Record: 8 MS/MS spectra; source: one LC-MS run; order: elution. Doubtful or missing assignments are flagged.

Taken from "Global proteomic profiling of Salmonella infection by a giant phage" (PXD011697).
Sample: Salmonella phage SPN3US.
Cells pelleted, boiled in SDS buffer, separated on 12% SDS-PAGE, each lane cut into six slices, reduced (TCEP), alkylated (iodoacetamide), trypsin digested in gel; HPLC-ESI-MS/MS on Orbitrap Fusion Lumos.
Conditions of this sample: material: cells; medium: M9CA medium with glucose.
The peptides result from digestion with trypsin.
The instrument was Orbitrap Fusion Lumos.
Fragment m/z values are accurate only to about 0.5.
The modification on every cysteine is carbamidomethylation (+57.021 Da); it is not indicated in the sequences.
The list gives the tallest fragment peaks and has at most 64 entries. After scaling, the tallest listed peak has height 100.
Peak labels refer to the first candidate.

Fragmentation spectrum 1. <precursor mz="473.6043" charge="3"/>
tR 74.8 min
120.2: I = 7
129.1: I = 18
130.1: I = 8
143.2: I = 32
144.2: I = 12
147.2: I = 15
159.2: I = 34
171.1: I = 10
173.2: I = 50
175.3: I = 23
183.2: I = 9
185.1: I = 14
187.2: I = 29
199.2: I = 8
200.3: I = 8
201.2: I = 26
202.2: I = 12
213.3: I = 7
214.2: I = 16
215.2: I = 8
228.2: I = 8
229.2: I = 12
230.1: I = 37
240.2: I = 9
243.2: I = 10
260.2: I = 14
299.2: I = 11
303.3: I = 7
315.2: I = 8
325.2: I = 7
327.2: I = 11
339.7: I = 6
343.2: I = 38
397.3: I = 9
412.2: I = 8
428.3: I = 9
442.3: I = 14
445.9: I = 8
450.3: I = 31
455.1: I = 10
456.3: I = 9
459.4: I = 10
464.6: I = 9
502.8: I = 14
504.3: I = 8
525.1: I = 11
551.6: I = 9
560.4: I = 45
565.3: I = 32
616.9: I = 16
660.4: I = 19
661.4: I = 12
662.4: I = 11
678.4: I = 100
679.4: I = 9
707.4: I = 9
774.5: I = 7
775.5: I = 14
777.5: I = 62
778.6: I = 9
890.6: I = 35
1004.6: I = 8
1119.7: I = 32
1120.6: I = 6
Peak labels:
mz,ion
175.3,y(1)+
303.3,y(2)+
450.3,y(3)+
565.3,y(4)+
678.4,y(5)+
339.7,y(5)++
777.5,y(6)+
890.6,y(7)+
445.9,y(7)++
1004.6,y(8)+
502.8,y(8)++
1119.7,y(9)+
560.4,y(9)++
616.9,y(10)++
187.2,b(2)+
397.3,b(4)-H2O+
159.2,a(2)+
660.4,y(11)++ or y(5)-H2O+
120.2,imm(F)
679.4,y(5)+ isotope
778.6,y(6)+ isotope
1120.6,y(9)+ isotope
Proposed peptides:
1. VSLN[Deamidated]NLVLDFKR - 95%
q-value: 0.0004
Taxon: Salmonella phage

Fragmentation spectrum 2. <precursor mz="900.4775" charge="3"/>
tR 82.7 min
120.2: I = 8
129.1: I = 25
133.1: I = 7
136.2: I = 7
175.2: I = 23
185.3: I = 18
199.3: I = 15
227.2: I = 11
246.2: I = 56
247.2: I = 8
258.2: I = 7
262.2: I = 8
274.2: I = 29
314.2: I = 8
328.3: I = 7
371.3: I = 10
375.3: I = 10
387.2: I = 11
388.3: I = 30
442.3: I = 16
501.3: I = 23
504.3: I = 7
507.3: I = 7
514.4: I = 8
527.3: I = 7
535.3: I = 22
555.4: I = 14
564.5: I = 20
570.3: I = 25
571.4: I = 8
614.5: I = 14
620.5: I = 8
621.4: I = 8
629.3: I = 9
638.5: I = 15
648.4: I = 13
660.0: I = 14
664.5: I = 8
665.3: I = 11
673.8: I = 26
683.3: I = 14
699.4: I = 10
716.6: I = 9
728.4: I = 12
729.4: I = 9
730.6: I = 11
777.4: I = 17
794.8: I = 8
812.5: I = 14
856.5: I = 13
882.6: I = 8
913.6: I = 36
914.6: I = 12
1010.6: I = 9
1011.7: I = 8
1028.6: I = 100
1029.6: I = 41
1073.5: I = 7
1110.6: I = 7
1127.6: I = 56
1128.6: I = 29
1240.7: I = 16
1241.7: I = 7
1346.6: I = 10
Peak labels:
mz,ion
175.2,y(1)+
387.2,y(3)+
501.3,y(4)+
614.5,y(5)+
728.4,y(6)+
856.5,y(7)+
913.6,y(8)+
1028.6,y(9)+
1127.6,y(10)+
564.5,y(10)++
1240.7,y(11)+
388.3,b(3)+
535.3,b(4)+
648.4,b(5)+
777.4,b(6)+
638.5,b(11)++
1346.6,b(12)+
673.8,b(12)++
730.6,b(13)++
1010.6,y(9)-H2O+
1110.6,y(10)-NH3+
133.1,a(1)+
246.2,a(2)+
507.3,a(4)+
274.2,b(2)+ or y(2)+
120.2,imm(F)
914.6,y(8)+ isotope
1029.6,y(9)+ isotope
1128.6,y(10)+ isotope
1241.7,y(11)+ isotope
Proposed peptides:
1. CINFLEKPSEGAIIVN[Deamidated]GQNINLVR - 98%
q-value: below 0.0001

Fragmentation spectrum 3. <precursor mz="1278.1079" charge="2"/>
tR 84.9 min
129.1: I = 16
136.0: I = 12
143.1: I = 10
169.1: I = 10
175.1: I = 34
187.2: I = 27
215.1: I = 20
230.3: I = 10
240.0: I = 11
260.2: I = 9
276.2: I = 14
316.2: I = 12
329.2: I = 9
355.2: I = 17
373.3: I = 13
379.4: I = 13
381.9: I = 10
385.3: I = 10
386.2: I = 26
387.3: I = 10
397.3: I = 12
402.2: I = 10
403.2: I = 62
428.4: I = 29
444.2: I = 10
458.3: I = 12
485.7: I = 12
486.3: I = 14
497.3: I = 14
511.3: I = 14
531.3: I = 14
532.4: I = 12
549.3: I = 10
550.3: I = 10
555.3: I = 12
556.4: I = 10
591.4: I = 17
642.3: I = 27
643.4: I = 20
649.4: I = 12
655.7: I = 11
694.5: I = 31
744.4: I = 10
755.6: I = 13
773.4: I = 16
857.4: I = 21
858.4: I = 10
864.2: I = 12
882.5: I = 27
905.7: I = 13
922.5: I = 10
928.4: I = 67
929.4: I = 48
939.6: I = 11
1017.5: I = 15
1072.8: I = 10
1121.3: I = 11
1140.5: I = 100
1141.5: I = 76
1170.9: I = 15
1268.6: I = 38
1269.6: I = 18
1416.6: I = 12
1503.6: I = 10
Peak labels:
mz,ion
175.1,y(1)+
403.2,y(3)+
531.3,y(4)+
694.5,y(5)+
857.4,y(6)+
928.4,y(7)+
1140.5,y(9)+
882.5,y(14)++
215.1,b(2)+
316.2,b(3)+
373.3,b(4)+
591.4,b(6)+
385.3,y(3)-H2O+
386.2,y(3)-NH3+
355.2,b(4)-H2O+
486.3,b(5)-H2O+
773.4,b(8)-H2O+
187.2,a(2)+
136.0,imm(Y)
387.3,y(3)-NH3+ isotope
858.4,y(6)+ isotope
929.4,y(7)+ isotope
1141.5,y(9)+ isotope
Proposed peptides:
1. TLTGMSSINFSFKPDAYYQPMR at M+1 - 95%
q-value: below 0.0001
Taxon: Salmonella phage

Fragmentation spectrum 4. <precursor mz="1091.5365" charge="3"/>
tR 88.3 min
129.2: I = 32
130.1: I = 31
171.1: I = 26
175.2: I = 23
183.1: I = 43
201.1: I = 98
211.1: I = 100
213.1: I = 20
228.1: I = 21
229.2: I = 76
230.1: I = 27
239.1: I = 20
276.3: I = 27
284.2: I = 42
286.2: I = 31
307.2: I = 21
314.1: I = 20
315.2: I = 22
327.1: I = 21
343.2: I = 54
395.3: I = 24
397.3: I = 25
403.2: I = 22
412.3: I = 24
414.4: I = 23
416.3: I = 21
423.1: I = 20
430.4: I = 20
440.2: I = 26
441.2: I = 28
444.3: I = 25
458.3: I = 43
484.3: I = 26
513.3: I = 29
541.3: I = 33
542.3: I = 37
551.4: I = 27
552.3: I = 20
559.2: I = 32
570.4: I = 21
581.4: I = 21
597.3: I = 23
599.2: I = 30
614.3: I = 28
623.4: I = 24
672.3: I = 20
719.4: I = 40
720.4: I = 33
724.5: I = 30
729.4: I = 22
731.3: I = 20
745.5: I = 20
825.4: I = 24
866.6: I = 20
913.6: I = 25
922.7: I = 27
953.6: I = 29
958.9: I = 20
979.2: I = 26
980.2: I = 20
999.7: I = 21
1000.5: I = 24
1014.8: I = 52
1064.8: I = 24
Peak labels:
mz,ion
284.2,y(2)+
484.3,y(4)+
825.4,y(7)+
953.6,y(8)+
922.7,y(16)++
979.2,y(17)++
1014.8,y(18)++
229.2,b(2)+
343.2,b(3)+
458.3,b(4)+
559.2,b(5)+
129.2,y(1)-H2O+
395.3,y(3)-H2O+
614.3,y(5)-NH3+
440.2,b(4)-H2O+
441.2,b(4)-NH3+
541.3,b(5)-H2O+
542.3,b(5)-NH3+
599.2,b(6)-NH3+
1000.5,b(10)-H2O+
201.1,a(2)+
315.2,a(3)+
Proposed peptides:
1. [Acetyl]-DANDTGSTDVQVALLTAQINHLQGHFAEHK - 35%

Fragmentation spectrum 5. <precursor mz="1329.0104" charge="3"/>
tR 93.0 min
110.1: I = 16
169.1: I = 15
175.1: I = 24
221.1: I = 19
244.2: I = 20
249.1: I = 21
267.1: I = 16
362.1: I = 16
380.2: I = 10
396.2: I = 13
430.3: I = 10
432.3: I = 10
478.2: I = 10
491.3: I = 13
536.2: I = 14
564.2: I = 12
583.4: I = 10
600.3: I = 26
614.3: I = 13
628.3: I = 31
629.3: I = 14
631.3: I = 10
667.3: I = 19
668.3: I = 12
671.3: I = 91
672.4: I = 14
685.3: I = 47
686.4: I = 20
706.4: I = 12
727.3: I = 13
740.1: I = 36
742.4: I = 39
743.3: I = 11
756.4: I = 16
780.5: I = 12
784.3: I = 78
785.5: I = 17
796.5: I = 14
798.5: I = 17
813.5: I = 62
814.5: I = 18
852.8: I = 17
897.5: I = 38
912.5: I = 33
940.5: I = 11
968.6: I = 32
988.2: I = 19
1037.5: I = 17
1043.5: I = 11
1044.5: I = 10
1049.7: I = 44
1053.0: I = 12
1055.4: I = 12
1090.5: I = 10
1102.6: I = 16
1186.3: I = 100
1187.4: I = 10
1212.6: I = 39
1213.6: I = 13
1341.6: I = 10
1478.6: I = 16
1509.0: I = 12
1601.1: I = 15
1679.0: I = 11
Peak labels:
mz,ion
175.1,y(1)+
432.3,y(4)+
671.3,y(7)+
742.4,y(8)+
813.5,y(9)+
912.5,y(10)+
1049.7,y(11)+
1212.6,y(12)+
1341.6,y(13)+
1478.6,y(14)+
740.1,y(14)++
1053.0,y(20)++
1186.3,y(23)++
1509.0,y(29)++
1601.1,y(31)++
1679.0,y(33)++
249.1,b(2)+
362.1,b(3)+
491.3,b(4)+
628.3,b(5)+
685.3,b(6)+
784.3,b(7)+
897.5,b(8)+
968.6,b(9)+
244.2,y(2)-H2O+
1043.5,y(20)-H2O++
667.3,b(6)-H2O+
1037.5,b(10)-H2O+
221.1,a(2)+
756.4,a(7)+
796.5,y(9)-NH3+ or y(15)++
110.1,imm(H)
629.3,b(5)+ isotope
672.4,y(7)+ isotope
686.4,b(6)+ isotope
743.3,y(8)+ isotope
785.5,b(7)+ isotope
814.5,y(9)+ isotope
1213.6,y(12)+ isotope
Proposed peptides:
1. TFLEHGVLASLNTDDPAVQGVDIIHEYHVAAPAAGLSR at M+1 - 55%
2. TFLEHGVLASLNTDDPAVQ[Deamidated]GVDIIHEYHVAAPAAGLSR - 30%
Either deamidation, or the instrument picked a heavier isotope.

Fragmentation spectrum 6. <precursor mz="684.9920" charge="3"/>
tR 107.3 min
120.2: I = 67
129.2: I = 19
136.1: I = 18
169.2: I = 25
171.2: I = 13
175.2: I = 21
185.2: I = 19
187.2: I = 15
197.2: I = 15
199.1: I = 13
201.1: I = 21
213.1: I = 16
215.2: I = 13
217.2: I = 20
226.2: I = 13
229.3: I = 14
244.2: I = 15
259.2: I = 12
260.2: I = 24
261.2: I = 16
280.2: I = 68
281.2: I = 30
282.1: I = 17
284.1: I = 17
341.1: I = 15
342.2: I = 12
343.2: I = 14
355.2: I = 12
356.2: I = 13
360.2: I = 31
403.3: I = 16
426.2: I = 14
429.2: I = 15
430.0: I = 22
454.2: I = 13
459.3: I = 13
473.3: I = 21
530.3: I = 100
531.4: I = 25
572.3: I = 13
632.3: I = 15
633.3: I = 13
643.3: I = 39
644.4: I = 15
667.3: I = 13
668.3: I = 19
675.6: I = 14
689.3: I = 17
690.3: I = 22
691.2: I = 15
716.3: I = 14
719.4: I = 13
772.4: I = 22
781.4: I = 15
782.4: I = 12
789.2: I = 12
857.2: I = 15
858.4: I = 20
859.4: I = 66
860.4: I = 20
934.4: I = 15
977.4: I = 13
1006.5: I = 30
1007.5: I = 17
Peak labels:
mz,ion
175.2,y(1)+
360.2,y(3)+
473.3,y(4)+
530.3,y(5)+
643.3,y(6)+
772.4,y(7)+
859.4,y(8)+
1006.5,y(9)+
934.4,b(8)+
341.1,b(3)-H2O+
789.2,b(7)-NH3+
120.2,imm(F)
531.4,y(5)+ isotope
644.4,y(6)+ isotope
860.4,y(8)+ isotope
1007.5,y(9)+ isotope
Proposed peptides:
1. DN[Deamidated]QDGFQQLFSELGIANR - 55%
2. DNQ[Deamidated]DGFQQLFSELGIANR - 25%
3. DNQDGFQQ[Deamidated]LFSELGIANR - 10%
4. DNQDGFQ[Deamidated]QLFSELGIANR - 10%
The doubt is over which residue is modified.

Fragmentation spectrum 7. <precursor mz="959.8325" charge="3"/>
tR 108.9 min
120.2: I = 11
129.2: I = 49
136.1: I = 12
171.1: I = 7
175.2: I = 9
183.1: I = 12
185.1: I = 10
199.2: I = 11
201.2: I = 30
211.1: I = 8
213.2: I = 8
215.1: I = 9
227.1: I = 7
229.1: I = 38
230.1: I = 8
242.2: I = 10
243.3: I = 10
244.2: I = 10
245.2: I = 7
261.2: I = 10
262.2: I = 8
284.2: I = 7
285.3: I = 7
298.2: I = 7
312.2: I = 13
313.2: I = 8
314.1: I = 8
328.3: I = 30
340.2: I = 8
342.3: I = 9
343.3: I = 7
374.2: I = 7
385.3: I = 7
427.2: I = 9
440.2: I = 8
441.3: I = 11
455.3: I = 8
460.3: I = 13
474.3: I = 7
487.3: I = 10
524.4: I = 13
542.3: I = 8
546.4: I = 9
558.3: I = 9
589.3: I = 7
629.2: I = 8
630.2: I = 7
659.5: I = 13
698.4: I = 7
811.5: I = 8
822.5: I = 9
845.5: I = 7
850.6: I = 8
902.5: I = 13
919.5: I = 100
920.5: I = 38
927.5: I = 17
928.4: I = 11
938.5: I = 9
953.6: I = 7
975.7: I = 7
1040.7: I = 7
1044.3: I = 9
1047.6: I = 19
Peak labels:
mz,ion
175.2,y(1)+
546.4,y(5)+
659.5,y(6)+
822.5,y(7)+
919.5,y(8)+
460.3,y(8)++
1047.6,y(9)+
845.5,y(15)++
975.7,y(17)++
1044.3,y(18)++
229.1,b(2)+
328.3,b(3)+
427.2,b(4)+
542.3,b(5)+
927.5,b(8)+
244.2,y(2)-H2O+
211.1,b(2)-H2O+
201.2,a(2)+
524.4,y(9)++ or b(5)-H2O+
902.5,y(8)-NH3+ or y(16)++
953.6,prec-H2O+++
120.2,imm(F)
136.1,imm(Y)
920.5,y(8)+ isotope
928.4,b(8)+ isotope
Proposed peptides:
1. DLVVDM[Oxidation]THFIESLEAIKPYIIGNSR at M+1 - 90%

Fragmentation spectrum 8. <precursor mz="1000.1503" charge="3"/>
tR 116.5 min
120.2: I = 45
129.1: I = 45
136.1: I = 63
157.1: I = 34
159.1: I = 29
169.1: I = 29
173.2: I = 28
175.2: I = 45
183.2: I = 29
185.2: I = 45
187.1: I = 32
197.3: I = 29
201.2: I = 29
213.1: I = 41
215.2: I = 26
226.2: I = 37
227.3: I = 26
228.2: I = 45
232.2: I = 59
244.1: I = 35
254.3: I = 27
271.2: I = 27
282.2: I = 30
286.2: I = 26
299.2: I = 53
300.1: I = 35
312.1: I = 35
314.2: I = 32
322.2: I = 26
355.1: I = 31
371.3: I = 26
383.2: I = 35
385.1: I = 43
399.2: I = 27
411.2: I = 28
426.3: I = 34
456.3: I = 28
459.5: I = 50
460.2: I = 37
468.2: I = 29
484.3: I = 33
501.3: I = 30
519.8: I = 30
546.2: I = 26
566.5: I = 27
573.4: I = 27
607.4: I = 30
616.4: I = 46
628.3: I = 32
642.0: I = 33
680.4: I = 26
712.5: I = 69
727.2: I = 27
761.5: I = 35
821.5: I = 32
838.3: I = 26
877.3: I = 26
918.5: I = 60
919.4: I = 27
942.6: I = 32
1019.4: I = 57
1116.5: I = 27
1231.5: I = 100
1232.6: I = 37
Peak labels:
mz,ion
175.2,y(1)+
232.2,y(2)+
821.5,y(7)+
411.2,y(7)++
918.5,y(8)+
1019.4,y(9)+
1231.5,y(11)+
616.4,y(11)++
607.4,b(6)+
157.1,y(1)-H2O+
215.2,y(2)-NH3+
1116.5,y(10)-H2O+
712.5,b(14)-H2O++
120.2,imm(F)
136.1,imm(Y)
919.4,y(8)+ isotope
1232.6,y(11)+ isotope
Proposed peptides:
1. FSGDSLGDLYDLTGVLLPDTPPFETDGR at M+1 - 90%
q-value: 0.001